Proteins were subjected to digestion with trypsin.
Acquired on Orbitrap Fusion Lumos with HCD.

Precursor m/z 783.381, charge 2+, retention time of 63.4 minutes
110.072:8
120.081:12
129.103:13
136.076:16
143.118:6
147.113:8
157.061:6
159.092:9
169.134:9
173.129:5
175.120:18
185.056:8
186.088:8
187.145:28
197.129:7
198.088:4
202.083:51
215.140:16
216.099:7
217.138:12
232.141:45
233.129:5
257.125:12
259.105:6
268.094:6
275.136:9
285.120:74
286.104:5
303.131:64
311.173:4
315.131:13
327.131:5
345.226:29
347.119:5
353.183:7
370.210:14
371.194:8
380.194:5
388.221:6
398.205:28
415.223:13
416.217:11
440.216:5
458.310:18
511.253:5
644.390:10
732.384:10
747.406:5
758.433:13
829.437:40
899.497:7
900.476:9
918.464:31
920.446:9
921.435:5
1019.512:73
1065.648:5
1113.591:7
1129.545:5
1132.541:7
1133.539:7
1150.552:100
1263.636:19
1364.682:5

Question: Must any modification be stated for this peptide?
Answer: Yes. Modification(s): carbamidomethylation on C7.

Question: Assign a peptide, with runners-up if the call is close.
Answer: SNTIMTC(cam)NWLLGR
Assignment confidence: 99%

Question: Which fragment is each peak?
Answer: {"y9": 1150.552, "b3-H2O": 285.120, "y8": 1019.512, "b3": 303.131, "b2": 202.083, "y2": 232.141, "y7": 918.464, "y3": 345.226, "b4-H2O": 398.205, "TI-CO internal": 187.145, "y10": 1263.636, "y1": 175.120, "y4": 458.310, "TI internal": 215.140, "y6": 758.433, "b4": 416.217, "y5": 644.390, "imm(W)": 159.092, "a3": 275.136, "b2-NH3": 185.056, "y9-H2O+i": 1133.539, "TI-H2O internal": 197.129, "y9-H2O": 1132.541, "NT internal": 216.099, "a4": 388.221, "b3-NH3": 286.104, "y11": 1364.682, "NT-H2O internal": 198.088}